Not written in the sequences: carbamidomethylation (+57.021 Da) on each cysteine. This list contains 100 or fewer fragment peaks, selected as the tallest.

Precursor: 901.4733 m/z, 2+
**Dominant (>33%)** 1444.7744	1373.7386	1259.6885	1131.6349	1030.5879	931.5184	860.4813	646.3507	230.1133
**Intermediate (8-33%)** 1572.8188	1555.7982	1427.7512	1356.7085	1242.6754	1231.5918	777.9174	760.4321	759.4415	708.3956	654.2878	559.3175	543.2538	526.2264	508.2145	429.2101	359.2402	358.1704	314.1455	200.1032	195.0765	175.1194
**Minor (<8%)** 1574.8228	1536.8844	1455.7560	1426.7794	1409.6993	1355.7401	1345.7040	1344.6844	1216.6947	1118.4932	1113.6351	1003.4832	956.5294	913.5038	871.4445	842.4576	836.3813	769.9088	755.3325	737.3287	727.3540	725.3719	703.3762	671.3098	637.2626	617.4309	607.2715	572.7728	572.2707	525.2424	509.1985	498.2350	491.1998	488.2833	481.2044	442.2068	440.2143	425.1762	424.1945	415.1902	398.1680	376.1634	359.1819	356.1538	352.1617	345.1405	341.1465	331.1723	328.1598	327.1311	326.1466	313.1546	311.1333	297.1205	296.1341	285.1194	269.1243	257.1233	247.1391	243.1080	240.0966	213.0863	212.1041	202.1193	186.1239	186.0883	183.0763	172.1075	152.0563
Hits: {"TQQANQTVATISAEALR": 0.99}
Calculated mass: 1800.9330 Da
Bond coverage: 14 of 16
Source protein: Biotin synthase (bioB, Q1LS73)
Protein positions: 2-18
Organism: Cupriavidus metallidurans
Order taken from the database: T1-Q2, A15-L16
Fragment assignments: 175.1194 -> y1 +R, 359.2402 -> y3 +AL, 488.2833 -> y4 +E, 559.3175 -> y5 +A, 646.3507 -> y6 +S, 759.4415 -> y7 +I, 860.4813 -> y8 +T, 931.5184 -> y9 +A, 1030.5879 -> y10 +V, 1131.6349 -> y11 +T, 1259.6885 -> y12 +Q, 1373.7386 -> y13 +N, 1444.7744 -> y14 +A, 1572.8188 -> y15 +Q, 230.1133 -> b2 +TQ, 358.1704 -> b3 +Q, 429.2101 -> b4 +A, 543.2538 -> b5 +N, 671.3098 -> b6 +Q, 913.5038 -> y9-H2O, 1113.6351 -> y11-H2O, 1242.6754 -> y12-NH3, 1356.7085 -> y13-NH3, 1427.7512 -> y14-NH3, 1555.7982 -> y15-NH3, 777.9174 -> y15-H2O^2, 212.1041 -> b2-H2O, 213.0863 -> b2-NH3, 341.1465 -> b3-NH3, 525.2424 -> b5-H2O, 526.2264 -> b5-NH3, 654.2878 -> b6-NH3, 755.3325 -> b7-NH3, 202.1193 -> a2, 172.1075 -> int(QA-CO), 186.0883 -> int(AN), 200.1032 -> int(QA), 243.1080 -> int(NQ), 257.1233 -> int(QQ), 314.1455 -> int(QAN), 328.1598 -> int(QQA), 415.1902 -> int(ANQT), 442.2068 -> int(QQAN)

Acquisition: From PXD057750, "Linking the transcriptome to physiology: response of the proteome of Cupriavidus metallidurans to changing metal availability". Derived from Cupriavidus metallidurans CH34. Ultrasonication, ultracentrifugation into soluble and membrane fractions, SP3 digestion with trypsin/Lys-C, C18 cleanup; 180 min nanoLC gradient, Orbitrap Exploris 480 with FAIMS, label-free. Experimental condition: medium: Tris-buffered mineral salt medium with sodium gluconate. Digestion: trypsin. The fragmentation method was HCD, and the measurements were made on Orbitrap Exploris 480.